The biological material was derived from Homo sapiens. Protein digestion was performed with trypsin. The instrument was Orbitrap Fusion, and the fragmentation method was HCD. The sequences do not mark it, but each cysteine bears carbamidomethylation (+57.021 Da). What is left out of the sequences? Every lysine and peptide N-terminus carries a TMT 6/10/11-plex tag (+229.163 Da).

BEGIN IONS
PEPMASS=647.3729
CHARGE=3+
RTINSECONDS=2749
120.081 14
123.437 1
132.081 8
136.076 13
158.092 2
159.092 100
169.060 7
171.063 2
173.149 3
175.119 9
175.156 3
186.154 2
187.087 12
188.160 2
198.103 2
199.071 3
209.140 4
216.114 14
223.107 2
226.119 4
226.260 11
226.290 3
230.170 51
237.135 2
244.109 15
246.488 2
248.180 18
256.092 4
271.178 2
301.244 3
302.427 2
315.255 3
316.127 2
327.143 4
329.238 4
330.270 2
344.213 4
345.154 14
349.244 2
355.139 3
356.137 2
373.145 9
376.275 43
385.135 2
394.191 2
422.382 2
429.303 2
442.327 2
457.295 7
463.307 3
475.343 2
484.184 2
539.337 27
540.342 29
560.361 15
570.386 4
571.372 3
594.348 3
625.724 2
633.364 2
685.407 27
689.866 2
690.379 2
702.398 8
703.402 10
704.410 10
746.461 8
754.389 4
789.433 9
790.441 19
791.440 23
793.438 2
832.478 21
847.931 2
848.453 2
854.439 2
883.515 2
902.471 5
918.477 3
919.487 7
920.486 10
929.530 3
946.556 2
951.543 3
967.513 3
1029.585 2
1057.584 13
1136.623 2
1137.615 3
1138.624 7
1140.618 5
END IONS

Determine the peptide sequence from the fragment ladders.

In neutral form, the 3+ precursor at m/z 647.3729 has a mass of 1939.097 Da.

y ions, from the C-terminus, starting at water plus a proton (19.018):
y1 376.275: +357.257 = K(+229.16)
y2 463.307: +87.032 = S
y3 560.361: +97.054 = P
y5 746.461: +186.100 = tentatively S + V, order unknown
y6 883.515: +137.054 = H
From the final y ion to the full peptide (MH+): 1056.59 = a gap, not read here

Here is the b series, read from the N-terminus and starting from a proton (1.007):
b1 344.213: +343.206 = N with the terminal +229.16
b2 457.295: +113.082 = L/I
b3 570.386: +113.091 = L/I
b4 685.407: +115.021 = D
b5 832.478: +147.071 = F
b6 929.530: +97.052 = P
b7 1057.584: +128.054 = Q

Reading, N- to C-terminus: NLLDFPQH<gap 186.100>PSK (unresolved stretches are given as masses). L is written for L/I.

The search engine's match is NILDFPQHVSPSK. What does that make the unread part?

VS weighs 186.100, for the gap of 186.100.
Total: 1939.093 Da calculated, 1939.097 Da from the precursor.

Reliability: 99%
What each peak is: 376.28 y(1) | 463.31 y(2) | 560.36 y(3) | 746.46 y(5) | 883.52 y(6) | 344.21 b(1) | 457.30 b(2) | 570.39 b(3) | 685.41 b(4) | 832.48 b(5) | 929.53 b(6) | 1057.58 b(7) | 790.44 y(12)-NH3 2+ | 429.30 a(2) | 120.08 Imm-F | 230.17 whole tag